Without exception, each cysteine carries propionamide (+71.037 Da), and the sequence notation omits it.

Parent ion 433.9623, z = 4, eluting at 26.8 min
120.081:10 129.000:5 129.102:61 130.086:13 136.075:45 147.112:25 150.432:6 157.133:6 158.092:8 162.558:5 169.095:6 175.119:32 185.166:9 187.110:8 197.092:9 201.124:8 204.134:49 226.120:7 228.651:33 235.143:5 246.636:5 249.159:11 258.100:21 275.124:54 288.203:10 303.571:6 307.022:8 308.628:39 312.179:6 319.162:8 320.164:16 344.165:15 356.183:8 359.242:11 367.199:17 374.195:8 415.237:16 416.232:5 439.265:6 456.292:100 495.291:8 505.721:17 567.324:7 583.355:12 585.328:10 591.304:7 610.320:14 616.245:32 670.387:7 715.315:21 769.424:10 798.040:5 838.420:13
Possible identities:
  VHHQTYEDIDKYGK (prob. 0.99)
Mods: none
Chemical formula: C77H113N21O25
Theoretical neutral mass: 1731.8216 Da
Matched intensity: 32%
Bonds covered: 8 of 13
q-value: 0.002
Species: Bos taurus
Neutral mass: 1731.820 Da
What each peak is: {"y1-H2O": 129.102, "y1-NH3": 130.086, "Y immonium": 136.075, "y1": 147.112, "y2-NH3": 187.110, "y2": 204.134, "b3-H2O": 356.183, "y3": 367.199, "b3": 374.195, "y4": 495.291, "b8++": 505.721, "y5": 610.320, "y7": 838.420}
Probable second peptide in the scan: HHPEDVEPALR (3+), giving y1 175.119, b2 275.124, y2 288.203, y3 359.242, y4 456.292, b5 616.245, b6 715.315

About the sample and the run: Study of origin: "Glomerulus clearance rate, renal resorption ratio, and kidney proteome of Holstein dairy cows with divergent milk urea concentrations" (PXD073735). This one is from Bos taurus. Sample details: strain: German Holstein; material: kidney cortex and medulla; medium: total mixed ration, 15% crude protein. Digestion: trypsin. The mass spectrometer used for acquisition was Q Exactive HF.